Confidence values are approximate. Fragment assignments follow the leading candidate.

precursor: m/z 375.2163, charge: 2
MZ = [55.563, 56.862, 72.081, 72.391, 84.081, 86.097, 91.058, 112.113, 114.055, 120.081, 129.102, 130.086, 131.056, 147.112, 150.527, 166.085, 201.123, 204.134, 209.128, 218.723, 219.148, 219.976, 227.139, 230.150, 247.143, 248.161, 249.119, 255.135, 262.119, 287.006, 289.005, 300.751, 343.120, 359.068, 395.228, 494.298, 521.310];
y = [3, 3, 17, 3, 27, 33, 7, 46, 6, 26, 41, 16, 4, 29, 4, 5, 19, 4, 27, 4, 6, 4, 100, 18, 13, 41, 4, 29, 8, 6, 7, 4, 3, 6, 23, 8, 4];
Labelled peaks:
y1 +K 147.112
y2 +T 248.161
y3 +F 395.228
b2 +[Acetyl]-LA 227.139
y1-H2O 129.102
y1-NH3 130.086
y2-H2O 230.150
b2-H2O 209.128
int FT 249.119
imm K-NH3 84.081
imm L/I 86.097
imm F 120.081
Matches: {"[Acetyl]-LAGAFTK": 0.99}
Modified residues: acetylation on the N-terminus
Theoretical neutral mass: 748.4119 Da
Error: +8.1 ppm
Residues the ladder does not order: L1-A2, G3-A4

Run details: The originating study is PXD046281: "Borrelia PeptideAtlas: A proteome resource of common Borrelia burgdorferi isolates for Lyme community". Sample origin: Borreliella burgdorferi. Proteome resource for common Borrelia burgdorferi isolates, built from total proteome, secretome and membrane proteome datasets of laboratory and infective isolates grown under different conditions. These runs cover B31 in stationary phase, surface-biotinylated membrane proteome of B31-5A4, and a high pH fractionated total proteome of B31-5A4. Experimental condition: strain: B31-5A4; method: Q Exactive.